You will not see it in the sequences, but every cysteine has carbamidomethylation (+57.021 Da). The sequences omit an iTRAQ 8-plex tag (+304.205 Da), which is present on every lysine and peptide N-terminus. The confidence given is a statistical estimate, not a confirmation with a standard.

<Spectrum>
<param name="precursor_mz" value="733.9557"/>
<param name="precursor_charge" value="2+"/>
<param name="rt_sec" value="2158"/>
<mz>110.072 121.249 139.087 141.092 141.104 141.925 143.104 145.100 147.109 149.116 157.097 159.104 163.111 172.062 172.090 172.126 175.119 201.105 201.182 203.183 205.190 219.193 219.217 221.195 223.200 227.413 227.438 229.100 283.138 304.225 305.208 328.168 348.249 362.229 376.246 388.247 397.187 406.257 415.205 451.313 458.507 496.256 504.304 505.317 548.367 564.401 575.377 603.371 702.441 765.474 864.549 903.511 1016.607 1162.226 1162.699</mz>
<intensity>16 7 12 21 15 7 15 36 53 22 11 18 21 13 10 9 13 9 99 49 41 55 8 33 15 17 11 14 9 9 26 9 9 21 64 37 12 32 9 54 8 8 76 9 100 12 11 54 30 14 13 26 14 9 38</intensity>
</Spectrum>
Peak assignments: y1 451.313, y2 564.401, y4 765.474, y5 864.549, b1 376.246, b2 504.304, b3 603.371, b4 702.441, b6 903.511, b7 1016.607, a1 348.249, a3 575.377, intact tag 305.208
ID: AQVVSNLK
Est. probability: 0.99
Modified residues: only the fixed ones
Precursor error: -7.5 ppm
Matched intensity: 30%
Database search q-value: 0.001
Neutral mass: 1465.897 Da
Order taken from the database: S5-N6

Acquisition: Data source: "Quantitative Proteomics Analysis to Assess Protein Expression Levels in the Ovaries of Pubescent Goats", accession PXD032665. Organism: Capra hircus. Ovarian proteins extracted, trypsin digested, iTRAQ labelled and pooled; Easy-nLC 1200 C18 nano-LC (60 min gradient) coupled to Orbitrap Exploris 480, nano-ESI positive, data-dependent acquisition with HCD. Recorded for this sample: strain: Anhui white goat; material: ovary; itraq mix: prepubertal and pubertal ovaries. For digestion, trypsin was used.